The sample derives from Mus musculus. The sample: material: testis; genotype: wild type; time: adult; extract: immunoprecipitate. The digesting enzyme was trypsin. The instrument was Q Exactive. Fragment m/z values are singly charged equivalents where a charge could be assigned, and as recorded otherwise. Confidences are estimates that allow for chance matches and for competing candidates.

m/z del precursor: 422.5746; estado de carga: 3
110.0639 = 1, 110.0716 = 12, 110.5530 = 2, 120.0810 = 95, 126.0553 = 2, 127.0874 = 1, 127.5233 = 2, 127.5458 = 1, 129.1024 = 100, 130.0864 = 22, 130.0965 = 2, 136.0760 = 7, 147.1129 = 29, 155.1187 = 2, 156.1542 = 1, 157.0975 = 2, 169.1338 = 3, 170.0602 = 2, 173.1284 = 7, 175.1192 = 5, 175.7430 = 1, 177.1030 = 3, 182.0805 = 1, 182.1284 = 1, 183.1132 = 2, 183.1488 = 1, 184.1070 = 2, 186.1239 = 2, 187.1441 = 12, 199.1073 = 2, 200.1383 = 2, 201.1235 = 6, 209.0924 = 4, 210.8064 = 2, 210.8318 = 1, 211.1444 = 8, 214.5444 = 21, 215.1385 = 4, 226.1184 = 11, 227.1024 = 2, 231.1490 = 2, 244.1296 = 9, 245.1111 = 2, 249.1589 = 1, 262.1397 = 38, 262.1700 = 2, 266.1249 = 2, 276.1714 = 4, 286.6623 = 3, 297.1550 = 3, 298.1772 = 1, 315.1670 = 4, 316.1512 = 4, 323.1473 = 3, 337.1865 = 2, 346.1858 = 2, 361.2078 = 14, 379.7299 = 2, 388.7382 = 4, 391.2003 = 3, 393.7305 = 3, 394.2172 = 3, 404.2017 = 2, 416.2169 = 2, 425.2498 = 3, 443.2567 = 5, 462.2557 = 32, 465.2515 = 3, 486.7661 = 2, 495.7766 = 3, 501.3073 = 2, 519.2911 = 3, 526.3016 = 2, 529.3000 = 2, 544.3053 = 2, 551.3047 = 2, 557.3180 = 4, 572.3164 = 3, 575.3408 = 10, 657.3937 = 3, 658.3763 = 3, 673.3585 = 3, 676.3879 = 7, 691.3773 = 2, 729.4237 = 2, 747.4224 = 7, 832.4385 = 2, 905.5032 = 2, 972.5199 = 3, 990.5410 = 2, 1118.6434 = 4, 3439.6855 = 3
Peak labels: y(1) +K at 147.1129; y(2) +D at 262.1397; y(3) +V at 361.2078; y(4) +T at 462.2557; y(5) +L at 575.3408; y(6) +T at 676.3879; y(7) +A at 747.4224; y(9) +DK at 990.5410; y(9)++ at 495.7766; y(10) +K at 1118.6434; b(2) +FK at 276.1714; b(3) +D at 391.2003; b(4) +K at 519.2911; b(6) +AT at 691.3773; b(8) +LT at 905.5032; y(1)-H2O at 129.1024; y(1)-NH3 at 130.0864; y(2)-H2O at 244.1296; y(2)-NH3 at 245.1111; y(6)-H2O at 658.3763; y(9)-H2O++ at 486.7661; b(5)-H2O at 572.3164; b(5)-H2O++ at 286.6623; b(6)-H2O at 673.3585; b(6)-H2O++ at 337.1865; b(7)-H2O++ at 393.7305; b(7)-NH3++ at 394.2172; b(10)-H2O++ at 551.3047; TV-CO internal at 173.1284; TV-H2O internal at 183.1132; TL-CO internal at 187.1441; KA internal at 200.1383; TV internal at 201.1235; TL internal at 215.1385; DKA internal at 315.1670; TVD internal at 316.1512; DKAT internal at 416.2169; imm F at 120.0810
Assignment: FKDKATLTVDK
How sure: 99%
Chemical formula: C57H96N14O18; Monoisotopic mass: 1264.7027 Da; Mass error: -0.6 ppm; Precursor neutral mass: 1264.702 Da; Residues the ladder does not order: none